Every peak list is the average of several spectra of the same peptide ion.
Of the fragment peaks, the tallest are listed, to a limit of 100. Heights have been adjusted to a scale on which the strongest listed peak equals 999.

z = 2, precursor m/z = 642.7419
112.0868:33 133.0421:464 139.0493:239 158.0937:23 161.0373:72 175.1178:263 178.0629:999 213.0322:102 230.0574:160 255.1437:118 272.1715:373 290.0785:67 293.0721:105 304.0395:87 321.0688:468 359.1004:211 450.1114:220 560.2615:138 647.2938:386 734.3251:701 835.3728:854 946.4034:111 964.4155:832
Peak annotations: {"175.1178": "y1 +R", "272.1715": "y2 +P", "560.2615": "y4 +C[+57.0215]Q", "647.2938": "y5 +S", "734.3251": "y6 +S", "835.3728": "y7 +T", "964.4155": "y8 +E", "321.0688": "b2 +C[+57.0215]C[+57.0215]", "450.1114": "b3 +E", "158.0937": "y1-NH3", "255.1437": "y2-NH3", "946.4034": "y8-H2O", "133.0421": "a1", "293.0721": "a2", "290.0785": "C[+57.0215]E internal", "112.0868": "imm(R-NH3)"}
Assignment: C[+57.0215]C[+57.0215]ETSSC[+57.0215]QPR
Estimated confidence: 99%
Chemical formula: C46H77N17O20S3; Calculated monoisotopic mass: 1283.4693 Da; Cleavages seen: 7 of 9; Order not fixed by the main ion series: C7-Q8

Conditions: Sample from Homo sapiens. Peptides were fragmented with HCD.